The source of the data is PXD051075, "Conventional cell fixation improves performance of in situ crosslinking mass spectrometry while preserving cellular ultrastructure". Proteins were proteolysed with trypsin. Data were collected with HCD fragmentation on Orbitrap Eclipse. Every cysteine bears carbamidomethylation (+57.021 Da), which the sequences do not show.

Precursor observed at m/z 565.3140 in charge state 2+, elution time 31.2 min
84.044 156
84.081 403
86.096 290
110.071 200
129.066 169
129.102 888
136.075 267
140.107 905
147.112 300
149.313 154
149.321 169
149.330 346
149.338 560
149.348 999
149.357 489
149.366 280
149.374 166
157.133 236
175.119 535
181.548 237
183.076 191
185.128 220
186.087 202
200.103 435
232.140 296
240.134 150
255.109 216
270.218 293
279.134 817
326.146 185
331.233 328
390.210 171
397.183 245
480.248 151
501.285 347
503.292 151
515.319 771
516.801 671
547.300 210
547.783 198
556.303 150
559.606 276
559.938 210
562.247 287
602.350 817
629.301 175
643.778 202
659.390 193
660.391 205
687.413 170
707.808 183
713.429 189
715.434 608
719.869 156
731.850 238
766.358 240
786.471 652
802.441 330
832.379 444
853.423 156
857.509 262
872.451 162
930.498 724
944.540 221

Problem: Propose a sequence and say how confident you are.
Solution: AGGSAALSPSK[Propionyl]K
Probability correct: 90%

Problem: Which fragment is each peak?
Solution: {"84.08": "imm. K-NH3", "86.10": "imm. L/I", "129.07": "b2", "129.10": "y1-H2O", "147.11": "y1", "186.09": "b3", "255.11": "b4-H2O", "326.15": "b5-H2O", "331.23": "y2", "397.18": "b6-H2O", "501.29": "y10^2", "515.32": "y4", "556.30": "precursor-H2O^2", "602.35": "y5", "715.43": "y6", "786.47": "y7", "857.51": "y8", "944.54": "y9"}

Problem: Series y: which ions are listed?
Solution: y1, y2, y4, y5, y6, y7, y8, y9 and y10.

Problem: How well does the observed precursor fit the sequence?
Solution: Computed m/z 565.3142, giving -0.4 ppm error.

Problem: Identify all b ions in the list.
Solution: b2 and b3.